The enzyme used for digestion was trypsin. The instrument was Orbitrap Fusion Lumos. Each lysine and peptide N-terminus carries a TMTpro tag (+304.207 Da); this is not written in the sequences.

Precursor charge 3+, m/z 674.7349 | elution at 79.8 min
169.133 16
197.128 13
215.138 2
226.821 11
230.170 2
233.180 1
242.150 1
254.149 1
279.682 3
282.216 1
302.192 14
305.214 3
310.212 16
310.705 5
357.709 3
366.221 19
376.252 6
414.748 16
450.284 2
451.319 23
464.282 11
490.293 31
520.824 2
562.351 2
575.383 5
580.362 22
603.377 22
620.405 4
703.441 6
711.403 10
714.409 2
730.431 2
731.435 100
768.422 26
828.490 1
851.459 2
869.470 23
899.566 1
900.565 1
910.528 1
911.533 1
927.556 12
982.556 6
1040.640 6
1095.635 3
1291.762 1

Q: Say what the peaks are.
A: 451.319 y1; 580.362 y2; 711.403 y3; 768.422 y4; 869.470 y5; 982.556 y6; 1095.635 y7; 1291.762 y9; 376.252 b1; 490.293 b2; 603.377 b3; 731.435 b4; 828.490 b5; 927.556 b6; 1040.640 b7; 562.351 y2-H2O; 851.459 y5-H2O; 714.409 b4-NH3; 910.528 b6-NH3; 575.383 a3; 703.441 a4; 899.566 a6; 169.133 int(PV-CO); 197.128 int(PV); 215.138 int(IT); 242.150 int(LQ); 310.212 int(PVL); 305.214 whole tag; 900.565 a6 M+1; 911.533 b6-NH3 M+1

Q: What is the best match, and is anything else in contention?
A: ANLQPVLITGMEK
Chance of being right: 0.99

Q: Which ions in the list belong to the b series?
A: b1, b2, b3, b4, b5, b6 and b7.

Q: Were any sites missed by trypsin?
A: No site was missed.